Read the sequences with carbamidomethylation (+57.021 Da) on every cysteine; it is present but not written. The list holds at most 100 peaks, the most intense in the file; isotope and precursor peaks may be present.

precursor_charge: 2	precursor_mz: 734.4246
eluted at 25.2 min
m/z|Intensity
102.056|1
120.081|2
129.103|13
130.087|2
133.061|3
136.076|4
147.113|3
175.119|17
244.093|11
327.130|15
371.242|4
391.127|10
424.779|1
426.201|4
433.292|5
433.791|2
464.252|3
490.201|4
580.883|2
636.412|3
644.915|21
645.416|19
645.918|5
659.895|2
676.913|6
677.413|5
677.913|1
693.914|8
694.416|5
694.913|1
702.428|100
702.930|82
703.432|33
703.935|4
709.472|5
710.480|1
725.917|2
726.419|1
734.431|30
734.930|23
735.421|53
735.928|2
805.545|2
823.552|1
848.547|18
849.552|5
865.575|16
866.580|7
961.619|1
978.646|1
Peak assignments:
mz,ion
175.119,y(1) +R
371.242,y(3) +PV
865.575,y(7)
433.292,y(7)++
978.646,y(8) +I
676.913,y(11)++ +QM(+15.99)V
244.093,b(2) +DQ
391.127,b(3) +M(+15.99)
490.201,b(4) +V
848.547,y(7)-NH3
424.779,y(7)-NH3++
961.619,y(8)-NH3
644.915,y(11)-CH4SO++
327.130,b(3)-CH4SO
426.201,b(4)-CH4SO
702.428,prec-CH4SO++
725.917,prec-NH3++
734.431,prec++
433.791,y(7)++ iso1
645.416,y(11)-CH4SO++ iso1
645.918,y(11)-CH4SO++ iso2
677.413,y(11)++ iso1
677.913,y(11)++ iso2
702.930,prec-CH4SO++ iso1
703.432,prec-CH4SO++ iso2
703.935,prec-CH4SO++ iso3
726.419,prec-NH3++ iso1
734.930,prec++ iso1
849.552,y(7)-NH3 iso1
866.580,y(7) iso1
Candidates, best first:
1. DQM(+15.99)VIPIKRPVR (99%)
Modifications: oxidation on M3 | Formula: C64H114N20O17S | Theoretical neutral mass: 1466.8392 Da | Explained intensity: 80% | Bonds covered: 7 of 11 | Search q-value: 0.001 | Taxon: Leishmania mexicana

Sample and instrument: Sample: Leishmania mexicana MHOM/GT/2001/U1103. Calcium shock and shearing, sucrose gradient centrifugation, 1% octylglucoside soluble/insoluble split; SDS-PAGE lanes cut into eight gel slices, TCEP/iodoacetamide, PNGase F deglycosylation, trypsin digestion, C18 desalting; Ultimate 3000 RSLCnano coupled to Q Exactive Orbitrap. Recorded for this sample: run type: fraction series; time: promastigote stage; material: deflagellated cell bodies; extract: detergent-soluble (1% octylglucoside supernatant); fraction: gel slice 3. Peptides were generated by digestion with trypsin. Spectra were acquired on Q Exactive.